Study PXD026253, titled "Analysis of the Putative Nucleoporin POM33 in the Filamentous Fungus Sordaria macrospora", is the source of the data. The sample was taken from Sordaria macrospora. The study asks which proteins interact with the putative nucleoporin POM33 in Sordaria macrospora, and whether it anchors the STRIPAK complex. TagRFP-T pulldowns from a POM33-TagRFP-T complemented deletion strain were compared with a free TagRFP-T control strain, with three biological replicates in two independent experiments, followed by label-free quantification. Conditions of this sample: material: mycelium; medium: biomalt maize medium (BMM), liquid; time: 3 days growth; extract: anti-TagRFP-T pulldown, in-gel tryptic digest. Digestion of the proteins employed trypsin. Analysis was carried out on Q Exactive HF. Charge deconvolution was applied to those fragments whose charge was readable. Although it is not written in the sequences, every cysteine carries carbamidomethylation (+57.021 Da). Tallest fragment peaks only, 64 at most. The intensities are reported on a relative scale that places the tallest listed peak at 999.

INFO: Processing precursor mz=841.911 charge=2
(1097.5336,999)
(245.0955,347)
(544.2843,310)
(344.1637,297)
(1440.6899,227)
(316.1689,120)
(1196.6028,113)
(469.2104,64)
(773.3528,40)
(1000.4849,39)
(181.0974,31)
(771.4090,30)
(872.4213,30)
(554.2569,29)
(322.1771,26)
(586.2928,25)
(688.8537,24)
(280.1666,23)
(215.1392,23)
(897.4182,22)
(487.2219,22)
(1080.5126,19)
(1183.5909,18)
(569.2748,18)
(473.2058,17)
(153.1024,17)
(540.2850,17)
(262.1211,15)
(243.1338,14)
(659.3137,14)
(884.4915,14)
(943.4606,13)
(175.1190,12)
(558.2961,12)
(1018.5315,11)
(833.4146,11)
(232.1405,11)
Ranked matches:
1) ELPM[Oxidation]VPGAVNDPQSGR [99%]
Theoretical neutral mass: 1681.8094 Da | Matched intensity: 88% | Measured neutral mass: 1681.807 Da | Residues whose order the peaks leave open: E1-L2, P3-M4, P12-S14
Matched peaks:
| m/z | ion |
|---|---|
| 175.1190 | y1 |
| 215.1392 | a2 |
| 232.1405 | y2 |
| 243.1338 | b2 |
| 245.0955 | internal PM[Oxidation] |
| 322.1771 | b3-18 |
| 344.1637 | internal PM[Oxidation]V |
| 469.2104 | b4-18 |
| 487.2219 | b4 |
| 544.2843 | y5 |
| 554.2569 | internal PGAVND |
| 558.2961 | a5 |
| 569.2748 | internal PM[Oxidation]VPGA |
| 586.2928 | b5 |
| 659.3137 | y6 |
| 773.3528 | y7 |
| 872.4213 | y8 |
| 943.4606 | y9 |
| 1000.4849 | y10 |
| 1080.5126 | y11-17 |
| 1097.5336 | y11 |
| 1196.6028 | y12 |
| 1440.6899 | y14 |